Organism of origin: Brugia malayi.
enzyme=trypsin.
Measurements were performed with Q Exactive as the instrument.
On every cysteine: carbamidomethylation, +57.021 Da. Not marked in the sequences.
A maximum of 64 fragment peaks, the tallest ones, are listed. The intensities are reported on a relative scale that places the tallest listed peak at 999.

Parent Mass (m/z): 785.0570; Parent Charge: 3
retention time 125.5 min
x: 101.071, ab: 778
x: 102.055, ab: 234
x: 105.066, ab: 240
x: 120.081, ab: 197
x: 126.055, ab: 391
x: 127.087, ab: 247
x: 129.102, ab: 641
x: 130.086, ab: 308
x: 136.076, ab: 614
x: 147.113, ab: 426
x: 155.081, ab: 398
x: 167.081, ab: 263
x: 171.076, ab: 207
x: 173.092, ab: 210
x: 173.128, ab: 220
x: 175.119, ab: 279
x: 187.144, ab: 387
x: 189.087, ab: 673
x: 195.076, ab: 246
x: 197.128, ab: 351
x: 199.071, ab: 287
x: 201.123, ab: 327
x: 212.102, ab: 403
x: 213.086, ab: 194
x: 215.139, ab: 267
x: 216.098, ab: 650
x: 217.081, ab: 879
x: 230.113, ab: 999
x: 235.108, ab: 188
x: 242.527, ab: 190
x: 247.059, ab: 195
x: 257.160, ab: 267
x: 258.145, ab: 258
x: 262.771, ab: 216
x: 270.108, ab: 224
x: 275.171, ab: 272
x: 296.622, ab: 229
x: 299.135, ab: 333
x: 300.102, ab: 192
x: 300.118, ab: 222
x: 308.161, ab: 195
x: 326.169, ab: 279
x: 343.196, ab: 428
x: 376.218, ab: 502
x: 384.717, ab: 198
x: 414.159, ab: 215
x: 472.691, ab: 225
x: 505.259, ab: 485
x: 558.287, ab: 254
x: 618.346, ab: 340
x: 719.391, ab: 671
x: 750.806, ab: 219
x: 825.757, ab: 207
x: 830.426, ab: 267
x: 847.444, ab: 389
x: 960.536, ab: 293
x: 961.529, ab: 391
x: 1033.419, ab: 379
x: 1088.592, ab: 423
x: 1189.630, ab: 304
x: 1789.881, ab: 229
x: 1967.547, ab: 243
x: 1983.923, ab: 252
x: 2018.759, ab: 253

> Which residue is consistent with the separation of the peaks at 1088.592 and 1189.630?
The distance between the peaks is 101.038, which fits the residue mass of threonine (T), 101.048.

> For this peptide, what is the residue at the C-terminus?
K = lysine.

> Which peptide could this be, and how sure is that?
1) SESQMTNTTALTQIQTIETQK: very strong, 99%

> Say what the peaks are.
147.113,y(1)
275.171,y(2)
376.218,y(3)
505.259,y(4)
618.346,y(5)
719.391,y(6)
847.444,y(7)
960.536,y(8)
1088.592,y(9)
1189.630,y(10)
217.081,b(2)
129.102,y(1)-H2O
130.086,y(1)-NH3
257.160,y(2)-H2O
258.145,y(2)-NH3
830.426,y(7)-NH3
199.071,b(2)-H2O
414.159,b(4)-H2O
1033.419,b(10)-H2O
189.087,a(2)
343.196,internal LTQ
101.071,Imm-Q
102.055,Imm-E

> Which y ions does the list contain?
y1, y2, y3, y4, y5, y6, y7, y8, y9 and y10.